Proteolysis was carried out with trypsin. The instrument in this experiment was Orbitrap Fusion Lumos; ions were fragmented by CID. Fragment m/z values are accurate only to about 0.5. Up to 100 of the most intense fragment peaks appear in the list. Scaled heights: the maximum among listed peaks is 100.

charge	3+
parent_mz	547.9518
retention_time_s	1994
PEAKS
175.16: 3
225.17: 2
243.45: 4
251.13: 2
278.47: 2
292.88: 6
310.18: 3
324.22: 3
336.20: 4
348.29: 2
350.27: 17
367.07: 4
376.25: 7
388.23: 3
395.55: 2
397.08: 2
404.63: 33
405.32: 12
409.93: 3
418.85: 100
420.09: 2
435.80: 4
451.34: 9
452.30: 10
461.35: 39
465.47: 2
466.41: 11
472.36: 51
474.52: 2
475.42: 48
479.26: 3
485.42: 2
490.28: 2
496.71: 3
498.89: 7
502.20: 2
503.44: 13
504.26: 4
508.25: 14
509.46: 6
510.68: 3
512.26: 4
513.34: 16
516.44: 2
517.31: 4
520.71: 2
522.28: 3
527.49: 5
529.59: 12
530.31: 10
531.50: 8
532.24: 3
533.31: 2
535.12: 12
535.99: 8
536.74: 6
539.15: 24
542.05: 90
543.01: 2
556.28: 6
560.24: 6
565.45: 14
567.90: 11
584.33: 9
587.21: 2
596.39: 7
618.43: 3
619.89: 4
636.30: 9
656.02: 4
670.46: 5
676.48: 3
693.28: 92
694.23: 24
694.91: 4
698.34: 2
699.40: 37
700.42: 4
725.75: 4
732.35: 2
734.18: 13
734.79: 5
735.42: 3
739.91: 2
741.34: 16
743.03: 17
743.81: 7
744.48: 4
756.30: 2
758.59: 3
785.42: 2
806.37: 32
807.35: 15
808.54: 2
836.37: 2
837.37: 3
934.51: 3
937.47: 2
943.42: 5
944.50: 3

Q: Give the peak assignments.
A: 175.16 y1, 451.34 y3, 508.25 y4, 636.30 y5, 693.28 y6, 806.37 y7, 943.42 y8, 472.36 y8^2, 529.59 y9^2, 565.45 y10^2, 376.25 b1, 513.34 b2, 584.33 b3, 699.40 b4, 350.27 b4^2, 836.37 b5, 418.85 b5^2, 475.42 b6^2, 567.90 b8^2, 734.18 b11^2, 466.41 b6-H2O^2, 348.29 a1, 542.05 prec-H2O^3, 694.23 y6 13C, 700.42 b4 13C, 807.35 y7 13C, 944.50 y8 13C

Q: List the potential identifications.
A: (tmtpro)-AHADHIGQGFER (0.99)

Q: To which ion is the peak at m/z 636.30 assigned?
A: Identity of m/z 636.30: y5 - the last 5 residues (QGFER), charge 1+.

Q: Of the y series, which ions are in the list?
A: y1, y3, y4, y5, y6, y7, y8, y9 and y10.

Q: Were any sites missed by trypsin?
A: Count: 0.